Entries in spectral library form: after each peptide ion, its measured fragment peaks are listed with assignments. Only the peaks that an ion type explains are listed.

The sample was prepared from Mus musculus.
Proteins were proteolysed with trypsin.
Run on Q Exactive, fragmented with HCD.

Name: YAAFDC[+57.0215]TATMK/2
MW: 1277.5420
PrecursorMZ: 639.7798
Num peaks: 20
115.087 3 AA-CO internal
120.081 35 immonium F
129.103 36 y1-H2O
130.087 15 y1-NH3
136.076 100 immonium Y
143.082 3 AA internal
147.113 25 y1
207.113 88 a2
235.108 74 b2
278.154 3 y2
306.145 24 b3
379.200 11 y3
450.239 3 y4
487.210 7 y8++
551.284 6 y5
711.314 17 y6
826.345 44 y7
973.412 34 y8
1044.449 50 y9
1115.479 12 y10
Match confidence: 99%